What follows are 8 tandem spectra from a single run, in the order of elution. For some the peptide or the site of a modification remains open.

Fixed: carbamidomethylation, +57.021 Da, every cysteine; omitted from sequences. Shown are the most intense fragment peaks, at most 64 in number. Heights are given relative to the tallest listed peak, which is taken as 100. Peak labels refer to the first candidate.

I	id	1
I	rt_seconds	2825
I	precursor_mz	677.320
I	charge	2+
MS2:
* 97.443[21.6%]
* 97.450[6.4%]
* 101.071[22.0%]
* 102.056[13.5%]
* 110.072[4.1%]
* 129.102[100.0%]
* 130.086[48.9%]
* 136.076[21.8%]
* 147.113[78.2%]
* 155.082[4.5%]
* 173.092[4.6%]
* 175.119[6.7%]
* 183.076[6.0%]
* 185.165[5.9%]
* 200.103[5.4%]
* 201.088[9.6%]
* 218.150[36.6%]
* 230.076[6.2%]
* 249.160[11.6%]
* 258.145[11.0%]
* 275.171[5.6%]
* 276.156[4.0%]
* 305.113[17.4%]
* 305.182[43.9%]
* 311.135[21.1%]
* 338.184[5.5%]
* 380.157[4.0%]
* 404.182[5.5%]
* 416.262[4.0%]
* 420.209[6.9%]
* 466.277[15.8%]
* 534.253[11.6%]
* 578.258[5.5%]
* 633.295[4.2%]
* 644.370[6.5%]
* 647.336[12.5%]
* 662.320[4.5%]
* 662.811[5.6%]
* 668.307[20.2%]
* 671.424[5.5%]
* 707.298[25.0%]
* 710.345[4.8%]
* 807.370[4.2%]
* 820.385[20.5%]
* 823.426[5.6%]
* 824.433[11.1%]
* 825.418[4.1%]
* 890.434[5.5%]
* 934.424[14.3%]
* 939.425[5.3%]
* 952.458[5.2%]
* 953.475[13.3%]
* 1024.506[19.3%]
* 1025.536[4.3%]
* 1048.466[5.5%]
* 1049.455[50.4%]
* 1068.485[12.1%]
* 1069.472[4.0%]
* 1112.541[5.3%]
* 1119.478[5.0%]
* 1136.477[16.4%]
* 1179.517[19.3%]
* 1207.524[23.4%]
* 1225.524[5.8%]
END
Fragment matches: 147.113 = y1, 218.150 = y2, 305.182 = y3, 420.209 = y4, 534.253 = y5, 647.336 = y6, 707.298 = b5, 820.385 = b6, 934.424 = b7, 1049.455 = b8, 1136.477 = b9, 1207.524 = b10, 129.102 = y1-H2O, 130.086 = y1-NH3, 1119.478 = b9-NH3, 668.307 = precursor-H2O^2, 230.076 = internal-ND, 101.071 = immonium Q, 102.056 = immonium E, 136.076 = immonium Y
Best match: (+43.01)-SREYQLNDSAK (65%)

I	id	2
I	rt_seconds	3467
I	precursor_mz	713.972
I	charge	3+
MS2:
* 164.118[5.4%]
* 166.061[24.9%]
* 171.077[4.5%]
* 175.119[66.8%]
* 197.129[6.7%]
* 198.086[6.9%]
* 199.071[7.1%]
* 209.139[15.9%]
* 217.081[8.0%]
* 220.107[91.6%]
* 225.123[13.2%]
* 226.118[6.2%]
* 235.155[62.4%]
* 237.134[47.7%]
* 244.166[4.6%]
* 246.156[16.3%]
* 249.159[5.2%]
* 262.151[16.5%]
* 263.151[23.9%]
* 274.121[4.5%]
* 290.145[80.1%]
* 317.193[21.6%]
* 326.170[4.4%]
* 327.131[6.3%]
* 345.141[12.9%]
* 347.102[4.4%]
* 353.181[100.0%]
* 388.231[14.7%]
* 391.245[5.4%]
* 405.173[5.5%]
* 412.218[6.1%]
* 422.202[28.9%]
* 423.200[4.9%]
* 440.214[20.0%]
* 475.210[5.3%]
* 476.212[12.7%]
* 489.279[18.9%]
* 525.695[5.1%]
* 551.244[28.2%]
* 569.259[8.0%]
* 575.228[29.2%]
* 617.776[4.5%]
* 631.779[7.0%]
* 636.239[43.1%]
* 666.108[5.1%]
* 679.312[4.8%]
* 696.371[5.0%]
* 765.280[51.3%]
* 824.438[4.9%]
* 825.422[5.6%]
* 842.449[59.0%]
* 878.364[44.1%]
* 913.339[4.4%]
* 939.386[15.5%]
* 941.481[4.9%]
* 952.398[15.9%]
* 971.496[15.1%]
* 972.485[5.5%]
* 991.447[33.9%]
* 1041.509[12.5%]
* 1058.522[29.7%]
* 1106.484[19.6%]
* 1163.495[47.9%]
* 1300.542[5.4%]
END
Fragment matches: 175.119 = y1, 290.145 = y2, 405.173 = y3, 476.212 = y4, 636.239 = y5, 765.280 = y6, 878.364 = y7, 991.447 = y8, 1106.484 = y9, 1163.495 = y10, 1300.542 = y11, 939.386 = y15^2, 263.151 = b2, 391.245 = b3, 575.228 = b9^2, 631.779 = b10^2, 679.312 = b11-H2O^2, 235.155 = a2, 347.102 = internal-CAD, 423.200 = internal-HGDL
Best match: (+26.02)-VHKECCHGDLLECADDR (65%)

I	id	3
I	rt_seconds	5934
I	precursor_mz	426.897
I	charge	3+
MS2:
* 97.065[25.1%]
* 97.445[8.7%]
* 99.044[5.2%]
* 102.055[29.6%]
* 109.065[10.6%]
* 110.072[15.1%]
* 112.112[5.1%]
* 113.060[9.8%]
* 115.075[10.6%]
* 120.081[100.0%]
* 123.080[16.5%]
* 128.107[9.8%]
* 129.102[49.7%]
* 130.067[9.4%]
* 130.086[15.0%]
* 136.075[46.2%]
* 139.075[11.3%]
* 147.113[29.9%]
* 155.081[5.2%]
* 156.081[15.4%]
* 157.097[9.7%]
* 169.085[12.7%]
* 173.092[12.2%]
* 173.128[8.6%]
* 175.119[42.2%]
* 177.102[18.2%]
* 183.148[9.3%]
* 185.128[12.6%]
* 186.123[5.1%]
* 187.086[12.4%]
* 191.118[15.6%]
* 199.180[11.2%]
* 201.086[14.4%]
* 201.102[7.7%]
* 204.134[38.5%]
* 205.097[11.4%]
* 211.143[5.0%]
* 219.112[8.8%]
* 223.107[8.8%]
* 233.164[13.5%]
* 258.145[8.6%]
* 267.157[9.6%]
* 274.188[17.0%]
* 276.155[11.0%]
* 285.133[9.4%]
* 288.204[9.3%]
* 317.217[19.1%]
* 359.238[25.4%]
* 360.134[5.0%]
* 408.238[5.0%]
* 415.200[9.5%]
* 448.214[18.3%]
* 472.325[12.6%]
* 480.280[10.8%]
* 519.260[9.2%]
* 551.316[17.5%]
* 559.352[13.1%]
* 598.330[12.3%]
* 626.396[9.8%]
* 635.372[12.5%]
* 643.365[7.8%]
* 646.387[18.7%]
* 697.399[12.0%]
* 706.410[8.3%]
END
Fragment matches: 147.113 = y1, 204.134 = y2, 317.217 = y3, 480.280 = y4, 551.316 = y5, 415.200 = b3, 129.102 = y1-H2O, 130.086 = y1-NH3, 186.123 = y2-H2O, 130.067 = a1, 102.055 = immonium E, 136.075 = immonium Y
Best match: (+26.02)-MKEIAEAYLGK (85%)

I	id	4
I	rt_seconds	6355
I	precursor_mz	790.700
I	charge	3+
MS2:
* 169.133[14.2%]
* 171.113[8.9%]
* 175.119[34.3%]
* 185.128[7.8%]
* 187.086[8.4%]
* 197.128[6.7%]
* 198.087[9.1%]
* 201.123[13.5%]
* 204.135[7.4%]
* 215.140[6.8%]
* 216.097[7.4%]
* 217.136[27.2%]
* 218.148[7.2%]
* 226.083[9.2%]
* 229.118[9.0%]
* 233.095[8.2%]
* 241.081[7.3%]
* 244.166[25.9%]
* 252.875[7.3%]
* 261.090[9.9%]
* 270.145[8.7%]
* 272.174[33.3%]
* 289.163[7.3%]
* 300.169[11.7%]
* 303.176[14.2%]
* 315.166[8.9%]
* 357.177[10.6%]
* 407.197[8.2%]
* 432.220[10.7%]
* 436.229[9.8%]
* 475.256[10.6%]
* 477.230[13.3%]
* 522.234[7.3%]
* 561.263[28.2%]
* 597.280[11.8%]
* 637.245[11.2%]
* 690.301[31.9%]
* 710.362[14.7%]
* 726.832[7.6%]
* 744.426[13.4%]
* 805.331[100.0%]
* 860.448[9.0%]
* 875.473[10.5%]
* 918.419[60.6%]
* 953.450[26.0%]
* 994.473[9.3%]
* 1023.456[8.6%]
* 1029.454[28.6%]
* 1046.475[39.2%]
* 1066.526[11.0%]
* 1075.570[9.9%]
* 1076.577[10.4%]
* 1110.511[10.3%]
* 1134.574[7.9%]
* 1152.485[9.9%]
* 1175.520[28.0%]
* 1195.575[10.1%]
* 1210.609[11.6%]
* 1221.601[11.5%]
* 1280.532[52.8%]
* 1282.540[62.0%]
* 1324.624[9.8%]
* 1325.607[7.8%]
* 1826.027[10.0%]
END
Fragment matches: 175.119 = y1, 303.176 = y3, 432.220 = y4, 561.263 = y5, 690.301 = y6, 805.331 = y7, 918.419 = y8, 1046.475 = y9, 1175.520 = y10, 597.280 = b5, 710.362 = b6, 953.450 = b8, 477.230 = b8^2, 1066.526 = b9, 1195.575 = b10, 1324.624 = b11, 726.832 = b12^2, 1029.454 = y9-NH3, 201.123 = internal-DL-CO, 229.118 = internal-DL, 233.095 = internal-MQ(+0.98)-CO, 261.090 = internal-MQ(+0.98), 357.177 = internal-IQD
Best match: KMQ(+0.98)AHIQDLEEQLDEEEGAR (75%)

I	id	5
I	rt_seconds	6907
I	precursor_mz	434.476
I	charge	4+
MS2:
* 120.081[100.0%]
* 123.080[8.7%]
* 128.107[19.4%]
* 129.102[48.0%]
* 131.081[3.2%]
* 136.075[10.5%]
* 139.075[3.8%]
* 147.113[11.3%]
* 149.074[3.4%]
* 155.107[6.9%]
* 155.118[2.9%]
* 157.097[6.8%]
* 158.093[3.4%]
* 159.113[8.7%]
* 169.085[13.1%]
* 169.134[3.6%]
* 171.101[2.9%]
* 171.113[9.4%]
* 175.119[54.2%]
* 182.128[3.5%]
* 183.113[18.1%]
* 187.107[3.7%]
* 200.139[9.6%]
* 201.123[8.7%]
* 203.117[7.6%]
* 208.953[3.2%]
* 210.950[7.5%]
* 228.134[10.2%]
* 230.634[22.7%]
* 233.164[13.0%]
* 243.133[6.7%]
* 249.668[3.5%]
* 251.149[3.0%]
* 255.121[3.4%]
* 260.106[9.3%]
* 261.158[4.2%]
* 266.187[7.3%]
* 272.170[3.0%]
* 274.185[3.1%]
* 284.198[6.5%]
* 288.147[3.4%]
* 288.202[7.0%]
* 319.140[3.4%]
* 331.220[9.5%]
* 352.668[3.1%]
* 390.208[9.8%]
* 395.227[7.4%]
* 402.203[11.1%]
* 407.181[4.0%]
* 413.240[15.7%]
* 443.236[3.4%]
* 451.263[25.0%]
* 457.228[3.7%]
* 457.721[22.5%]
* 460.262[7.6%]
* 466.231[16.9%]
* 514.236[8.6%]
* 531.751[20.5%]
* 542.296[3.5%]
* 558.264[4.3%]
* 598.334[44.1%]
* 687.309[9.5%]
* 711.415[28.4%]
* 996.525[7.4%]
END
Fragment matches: 175.119 = y1, 331.220 = y2, 460.262 = y3, 230.634 = y3^2, 288.147 = y4^2, 352.668 = y5^2, 402.203 = y6^2, 466.231 = y7^2, 531.751 = y8^2, 284.198 = b2, 413.240 = b3, 158.093 = y1-NH3, 443.236 = y3-NH3, 558.264 = y4-NH3, 687.309 = y5-NH3, 457.228 = y7-H2O^2, 457.721 = y7-NH3^2, 266.187 = b2-H2O, 395.227 = b3-H2O, 128.107 = a1, 200.139 = internal-QV-CO, 228.134 = internal-QV, 233.164 = internal-IF-CO, 243.133 = internal-EI, 260.106 = internal-MQ, 261.158 = internal-IF, 120.081 = immonium F
Best match: (+42.01)-LKEIFMQVEDERR (85%)

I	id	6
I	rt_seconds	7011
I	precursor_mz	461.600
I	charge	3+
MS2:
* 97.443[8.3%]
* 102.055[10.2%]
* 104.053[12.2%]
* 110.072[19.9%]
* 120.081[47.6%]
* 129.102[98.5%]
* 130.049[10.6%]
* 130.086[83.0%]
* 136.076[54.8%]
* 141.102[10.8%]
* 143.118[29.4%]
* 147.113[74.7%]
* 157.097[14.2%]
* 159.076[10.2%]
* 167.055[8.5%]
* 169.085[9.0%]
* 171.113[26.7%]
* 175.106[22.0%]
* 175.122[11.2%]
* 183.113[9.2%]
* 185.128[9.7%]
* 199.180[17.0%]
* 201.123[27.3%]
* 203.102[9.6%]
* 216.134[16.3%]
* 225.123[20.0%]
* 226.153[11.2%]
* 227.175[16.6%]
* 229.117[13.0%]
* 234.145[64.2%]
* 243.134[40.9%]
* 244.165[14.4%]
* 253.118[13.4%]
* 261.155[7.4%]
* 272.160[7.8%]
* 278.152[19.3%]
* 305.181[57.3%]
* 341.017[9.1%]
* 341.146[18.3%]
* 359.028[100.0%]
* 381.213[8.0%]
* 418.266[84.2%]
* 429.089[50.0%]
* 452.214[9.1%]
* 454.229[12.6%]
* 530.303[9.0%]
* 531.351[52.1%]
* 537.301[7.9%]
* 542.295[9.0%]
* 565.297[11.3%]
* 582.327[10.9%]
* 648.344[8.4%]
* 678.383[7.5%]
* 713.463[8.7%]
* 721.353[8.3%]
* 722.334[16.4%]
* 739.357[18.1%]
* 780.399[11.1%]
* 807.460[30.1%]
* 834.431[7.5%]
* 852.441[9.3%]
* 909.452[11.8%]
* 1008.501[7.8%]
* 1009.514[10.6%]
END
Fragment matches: 147.113 = y1, 234.145 = y2, 305.181 = y3, 418.266 = y4, 531.351 = y5, 739.357 = b6, 852.441 = b7, 129.102 = y1-H2O, 130.086 = y1-NH3, 216.134 = y2-H2O, 201.123 = y4-NH3^2, 253.118 = b2-H2O, 381.213 = b3-H2O, 721.353 = b6-H2O, 722.334 = b6-NH3, 834.431 = b7-H2O, 130.049 = a1, 243.134 = a2, 272.160 = internal-LAS, 341.146 = internal-PEN, 454.229 = internal-PENL, 102.055 = immonium E
Best match: (+42.01)-DLKPENLLLASK (60%); DLK(+42.01)PENLLLASK (25%)
The site of the modification is ambiguous.

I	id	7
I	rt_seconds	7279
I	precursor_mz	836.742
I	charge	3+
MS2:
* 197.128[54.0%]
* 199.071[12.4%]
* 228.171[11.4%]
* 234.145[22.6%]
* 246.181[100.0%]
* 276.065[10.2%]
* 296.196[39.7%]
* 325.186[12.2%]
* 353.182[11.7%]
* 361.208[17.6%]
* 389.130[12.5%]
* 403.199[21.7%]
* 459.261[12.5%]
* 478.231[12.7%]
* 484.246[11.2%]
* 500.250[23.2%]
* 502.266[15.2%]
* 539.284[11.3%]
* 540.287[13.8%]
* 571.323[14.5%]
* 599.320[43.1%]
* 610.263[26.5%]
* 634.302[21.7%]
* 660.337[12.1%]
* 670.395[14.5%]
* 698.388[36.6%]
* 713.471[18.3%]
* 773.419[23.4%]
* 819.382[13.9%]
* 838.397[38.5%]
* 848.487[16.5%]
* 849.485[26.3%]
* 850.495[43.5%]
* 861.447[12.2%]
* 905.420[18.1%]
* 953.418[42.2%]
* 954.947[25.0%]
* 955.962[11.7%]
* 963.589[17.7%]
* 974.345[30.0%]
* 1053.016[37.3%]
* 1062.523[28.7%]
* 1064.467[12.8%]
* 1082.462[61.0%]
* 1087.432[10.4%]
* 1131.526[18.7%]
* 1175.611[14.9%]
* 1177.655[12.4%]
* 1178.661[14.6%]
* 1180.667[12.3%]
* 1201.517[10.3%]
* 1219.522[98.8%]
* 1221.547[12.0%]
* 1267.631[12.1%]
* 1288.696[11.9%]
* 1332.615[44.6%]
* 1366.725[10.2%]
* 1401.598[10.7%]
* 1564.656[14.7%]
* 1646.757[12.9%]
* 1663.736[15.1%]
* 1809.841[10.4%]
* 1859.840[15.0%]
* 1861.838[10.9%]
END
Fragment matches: no ion series assigned
Best match: unidentified

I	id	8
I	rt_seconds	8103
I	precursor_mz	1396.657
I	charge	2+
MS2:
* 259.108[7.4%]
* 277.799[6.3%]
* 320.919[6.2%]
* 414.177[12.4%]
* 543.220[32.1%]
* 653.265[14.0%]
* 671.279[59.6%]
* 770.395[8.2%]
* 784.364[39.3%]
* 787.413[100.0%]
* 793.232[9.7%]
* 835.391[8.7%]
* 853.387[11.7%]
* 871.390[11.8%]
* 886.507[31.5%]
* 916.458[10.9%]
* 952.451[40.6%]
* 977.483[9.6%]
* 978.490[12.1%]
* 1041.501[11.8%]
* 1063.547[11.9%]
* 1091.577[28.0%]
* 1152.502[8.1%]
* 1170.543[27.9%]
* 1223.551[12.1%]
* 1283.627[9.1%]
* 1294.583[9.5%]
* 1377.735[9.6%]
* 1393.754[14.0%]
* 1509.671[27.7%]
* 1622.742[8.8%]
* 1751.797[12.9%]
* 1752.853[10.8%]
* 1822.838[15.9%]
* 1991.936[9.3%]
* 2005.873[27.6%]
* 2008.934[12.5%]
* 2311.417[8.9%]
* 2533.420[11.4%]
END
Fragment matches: 787.413 = y7, 916.458 = y8, 1223.551 = y10, 1294.583 = y11, 1509.671 = y13, 1622.742 = y14, 1751.797 = y15, 1822.838 = y16, 2008.934 = y18, 414.177 = b3, 543.220 = b4, 671.279 = b5, 784.364 = b6, 871.390 = b7, 1041.501 = b9, 1170.543 = b10, 1283.627 = b11, 2005.873 = b17, 770.395 = y7-NH3, 1991.936 = y18-NH3, 259.108 = b2-H2O, 653.265 = b5-H2O, 853.387 = b7-H2O, 952.451 = b8-H2O
Best match: (+42.01)-AYHEQLSVAEITNACFEPANQMVK (90%)

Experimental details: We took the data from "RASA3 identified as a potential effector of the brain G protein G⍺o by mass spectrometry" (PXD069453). The sample is from Mus musculus. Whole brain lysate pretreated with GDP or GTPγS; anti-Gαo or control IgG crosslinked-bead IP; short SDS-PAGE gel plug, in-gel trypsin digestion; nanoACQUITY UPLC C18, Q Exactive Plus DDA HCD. The sample: material: whole brain lysate immunoprecipitate; treatment: anti-Gαo IP, GDP; dose: 100 µM nucleotide; extract: gel plug in-gel tryptic digest. Proteins were proteolysed with trypsin. These are HCD spectra acquired on Q Exactive Plus.